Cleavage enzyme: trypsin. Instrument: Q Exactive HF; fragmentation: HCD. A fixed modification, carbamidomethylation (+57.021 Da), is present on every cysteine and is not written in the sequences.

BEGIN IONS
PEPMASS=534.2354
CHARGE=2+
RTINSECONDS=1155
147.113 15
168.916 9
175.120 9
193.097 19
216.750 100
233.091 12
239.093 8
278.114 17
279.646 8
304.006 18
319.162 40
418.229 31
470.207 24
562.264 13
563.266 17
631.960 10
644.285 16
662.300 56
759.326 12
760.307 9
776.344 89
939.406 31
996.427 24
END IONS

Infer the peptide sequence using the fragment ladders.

The precursor's neutral mass is 1066.456 Da, given m/z 534.2354 and charge 2+.

Reading the y ions from the C-terminus, with water plus a proton (19.018) as the start:
y1 147.113: +128.095 = K
y3 319.162: +172.049 = a gap, perhaps D + G
y4 418.229: +99.067 = V
y6 662.300: +244.071 = a gap, perhaps D + E, or M(+15.99) + P
y7 776.344: +114.044 = N
y8 939.406: +163.062 = Y
y9 996.427: +57.021 = G
Final y -> MH+: 71.04 = A

So far the sequence reads AGYN(244.071 Da)V(172.049 Da)K, with masses in place of the unread parts.

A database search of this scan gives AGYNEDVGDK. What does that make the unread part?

ED weighs 244.070, for the gap of 244.071.
GD weighs 172.048, for the gap of 172.049.
The peptide's calculated mass is 1066.457 Da.

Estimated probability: 99%
Assigned peaks: y1 = 147.113; y3 = 319.162; y4 = 418.229; y6 = 662.300; y7 = 776.344; y8 = 939.406; y8++ = 470.207; y9 = 996.427; y6-H2O = 644.285; int(YN) = 278.114